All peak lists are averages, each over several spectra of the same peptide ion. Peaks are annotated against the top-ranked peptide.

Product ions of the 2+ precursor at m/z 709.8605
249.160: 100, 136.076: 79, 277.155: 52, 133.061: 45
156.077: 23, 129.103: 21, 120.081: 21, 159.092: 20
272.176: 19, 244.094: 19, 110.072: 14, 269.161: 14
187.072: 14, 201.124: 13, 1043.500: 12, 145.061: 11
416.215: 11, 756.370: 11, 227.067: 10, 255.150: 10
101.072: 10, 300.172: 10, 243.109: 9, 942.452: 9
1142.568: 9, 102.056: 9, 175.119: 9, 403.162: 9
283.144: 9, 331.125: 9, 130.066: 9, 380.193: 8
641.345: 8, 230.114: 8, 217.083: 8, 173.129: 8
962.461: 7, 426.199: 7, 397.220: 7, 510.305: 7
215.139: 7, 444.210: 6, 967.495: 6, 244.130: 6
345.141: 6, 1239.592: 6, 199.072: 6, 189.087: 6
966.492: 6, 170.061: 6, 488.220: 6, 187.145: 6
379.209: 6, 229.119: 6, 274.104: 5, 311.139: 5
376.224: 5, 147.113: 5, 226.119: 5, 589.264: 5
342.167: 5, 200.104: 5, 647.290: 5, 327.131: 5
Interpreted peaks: 156.077: y_1, 269.161: y_2, 397.220: y_3, 510.305: y_4, 641.345: y_5, 756.370: y_6, 942.452: y_7, 1043.500: y_8, 1142.568: y_9, 277.155: b_2, 376.224: b_3, 379.209: y_3-H2O, 380.193: y_3-NH3, 249.160: a_2, 173.129: internal-VT-CO, 201.124: internal-VT, 403.162: internal-TWD, 488.220: internal-DMLQ, 101.072: immonium Q, 110.072: immonium H, 136.076: immonium Y, 159.092: immonium W
Peptide: YIVTWDMLQIH, probability 99%
PTMs: none
Formula: C67H99N15O17S
Source protein: Xanthine-guanine phosphoribosyltransferase (gpt, P0A9M5)
Position in protein: 5-15

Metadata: The biological material was derived from Escherichia coli. Precursor fragmentation: HCD.